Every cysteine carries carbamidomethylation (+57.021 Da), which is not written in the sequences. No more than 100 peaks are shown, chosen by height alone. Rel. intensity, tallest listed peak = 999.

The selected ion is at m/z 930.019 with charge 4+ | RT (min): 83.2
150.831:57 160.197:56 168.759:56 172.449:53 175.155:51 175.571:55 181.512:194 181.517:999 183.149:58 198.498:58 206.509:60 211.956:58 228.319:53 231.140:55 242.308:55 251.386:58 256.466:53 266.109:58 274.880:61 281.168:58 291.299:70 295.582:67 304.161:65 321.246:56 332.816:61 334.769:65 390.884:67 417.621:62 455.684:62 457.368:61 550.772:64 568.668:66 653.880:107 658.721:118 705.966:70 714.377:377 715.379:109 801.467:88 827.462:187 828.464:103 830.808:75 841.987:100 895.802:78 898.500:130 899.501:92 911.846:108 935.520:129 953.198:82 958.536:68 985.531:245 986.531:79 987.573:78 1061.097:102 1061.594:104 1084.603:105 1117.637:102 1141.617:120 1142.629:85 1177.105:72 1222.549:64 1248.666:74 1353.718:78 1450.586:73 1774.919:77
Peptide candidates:
- KLQPLHTVTVSTPLTTALAM[Oxidation]LLETGVSALPVVDER, 0.60
Measured neutral mass: 3716.047 Da
Assigned peaks:
304.161 → y2+
714.377 → y6+
827.462 → y7+
898.500 → y8+
985.531 → y9+
1084.603 → y10+
1141.617 → y11+
1248.666 → y24-NH3++
801.467 → b7-NH3+
715.379 → y6+ isotope
828.464 → y7+ isotope
899.501 → y8+ isotope
986.531 → y9+ isotope
1142.629 → y11+ isotope

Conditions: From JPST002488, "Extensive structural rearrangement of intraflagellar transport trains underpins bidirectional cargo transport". Sample species: Chlamydomonas reinhardtii. The study determines the structure of retrograde intraflagellar transport trains in Chlamydomonas cilia using cryo-electron tomography and in situ cross-linking mass spectrometry. Cilia from a temperature-sensitive dynein-2 mutant, shifted to the restrictive temperature to enrich retrograde trains, were cross-linked with DSSO during deciliation. Size-exclusion fractions of the digest were analysed by LC-MS in two independent preparations. Conditions of this sample: strain: CC-4422 (dhc1b-3, mt+); genotype: dhc1b-3 temperature-sensitive dynein-2 heavy chain mutant; material: cilia; treatment: 34 °C for 10 hours, in situ DSSO cross-linking; medium: Tris-acetate-phosphate (TAP); extract: DSSO cross-linked peptides, size exclusion chromatography fraction; fraction: SEC B2. Digestion: trypsin. Recorded on Orbitrap Eclipse.